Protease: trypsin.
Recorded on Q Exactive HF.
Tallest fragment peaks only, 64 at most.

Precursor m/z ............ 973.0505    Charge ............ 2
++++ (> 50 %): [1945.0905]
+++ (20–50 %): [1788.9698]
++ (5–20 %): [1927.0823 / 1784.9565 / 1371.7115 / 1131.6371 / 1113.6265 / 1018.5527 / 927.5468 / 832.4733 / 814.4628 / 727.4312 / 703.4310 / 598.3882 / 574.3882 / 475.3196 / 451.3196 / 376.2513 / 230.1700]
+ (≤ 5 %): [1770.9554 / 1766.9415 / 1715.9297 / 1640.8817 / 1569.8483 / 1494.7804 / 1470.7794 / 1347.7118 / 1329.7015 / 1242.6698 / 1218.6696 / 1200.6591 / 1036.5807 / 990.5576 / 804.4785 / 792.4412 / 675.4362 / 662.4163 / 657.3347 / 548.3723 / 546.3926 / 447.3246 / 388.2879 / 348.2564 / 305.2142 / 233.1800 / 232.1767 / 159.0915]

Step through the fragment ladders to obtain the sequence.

Neutral precursor mass: 1944.086 Da, from m/z 973.0505 at charge 2+.

From a start of water plus a proton (19.018), the y ions read from the C-terminal end:
y1 451.3196: +432.3018 = K(+304.21)
y2 598.3882: +147.0686 = F
y3 727.4312: +129.0430 = E
y4 814.4628: +87.0316 = S
y5 927.5468: +113.0840 = L/I
y6 1113.6265: +186.0797 = W
y7 1242.6698: +129.0433 = E
y8 1371.7115: +129.0417 = E
y9 1470.7794: +99.0679 = V
y10 1569.8483: +99.0689 = V
Last y ion to whole peptide (MH+): 375.25 = A with the terminal +304.21

With a proton (1.007) as the starting point, the b ladder from the N-terminus reads:
b1 376.2513: +375.2440 = A with the terminal +304.21
b2 475.3196: +99.0683 = V
b3 574.3882: +99.0686 = V
b4 703.4310: +129.0428 = E
b5 832.4733: +129.0423 = E
b6 1018.5527: +186.0794 = W
b7 1131.6371: +113.0844 = L/I
b8 1218.6696: +87.0325 = S
b9 1347.7118: +129.0422 = E
b10 1494.7804: +147.0686 = F
Beyond the last b ion, up to the whole peptide (MH+, less water): 432.30 = K(+304.21)

The matched sequence, (tmtpro)-AVVEEWLSEFK(tmtpro), has a theoretical mass of 1944.085 Da. Caveat: nothing in these steps tells L from I.

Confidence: firm, 99%
Fragment annotation: 159.09 (immonium W), 305.21 (tag ion), 348.26 (a1), 376.25 (b1), 447.32 (a2), 451.32 (y1), 475.32 (b2), 546.39 (a3), 574.39 (b3), 598.39 (y2), 675.44 (a4), 703.43 (b4), 727.43 (y3), 804.48 (a5), 814.46 (y4), 832.47 (b5), 927.55 (y5), 990.56 (a6), 1018.55 (b6), 1113.63 (y6), 1131.64 (b7), 1200.66 (b8-H2O), 1218.67 (b8), 1242.67 (y7), 1329.70 (b9-H2O), 1347.71 (b9), 1371.71 (y8), 1470.78 (y9), 1494.78 (b10), 1569.85 (y10), 1945.09 (prec)